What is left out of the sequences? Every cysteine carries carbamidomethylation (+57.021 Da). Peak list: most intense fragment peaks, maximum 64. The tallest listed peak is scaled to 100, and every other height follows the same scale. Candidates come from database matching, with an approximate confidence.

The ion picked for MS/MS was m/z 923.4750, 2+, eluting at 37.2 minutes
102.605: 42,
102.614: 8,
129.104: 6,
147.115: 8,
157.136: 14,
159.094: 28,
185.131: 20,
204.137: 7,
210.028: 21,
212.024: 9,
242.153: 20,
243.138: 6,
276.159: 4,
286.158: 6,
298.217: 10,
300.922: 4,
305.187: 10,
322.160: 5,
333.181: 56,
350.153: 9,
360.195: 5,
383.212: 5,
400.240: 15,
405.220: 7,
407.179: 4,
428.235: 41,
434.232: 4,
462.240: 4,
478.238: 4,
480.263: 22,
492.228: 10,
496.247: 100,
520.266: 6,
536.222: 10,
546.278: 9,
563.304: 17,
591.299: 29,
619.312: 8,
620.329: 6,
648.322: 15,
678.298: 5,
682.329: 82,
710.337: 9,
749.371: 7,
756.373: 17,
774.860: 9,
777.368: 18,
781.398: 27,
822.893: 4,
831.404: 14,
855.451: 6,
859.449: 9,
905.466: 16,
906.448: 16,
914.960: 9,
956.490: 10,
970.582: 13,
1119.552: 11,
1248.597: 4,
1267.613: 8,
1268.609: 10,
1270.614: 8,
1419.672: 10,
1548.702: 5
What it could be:
1) AILEGNEYTVHNAETGK [fairly high]
PTMs: none
Chemical formula: C79H124N22O29
Mass error: +24.4 ppm
Intensity explained: 21%
Bond coverage: 13 of 16
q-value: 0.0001
Identified fragments:
129.104: y1-H2O
147.115: y1
157.136: a2
185.131: b2
204.137: y2
298.217: b3
305.187: y3
434.232: y4
619.312: y6
710.337: y13++
756.373: y7
774.860: y14++
822.893: y15-NH3++
831.404: y15++
855.451: y8
914.960: precursor-NH3++
956.490: y9
1119.552: y10
1248.597: y11
1419.672: y13
1548.702: y14

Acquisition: Recorded for this sample: material: bacterial cells; medium: meat simulation medium; time: exponential growth phase. Digestion protease: trypsin. Note that the data were acquired on Q Exactive HF-X with HCD fragmentation.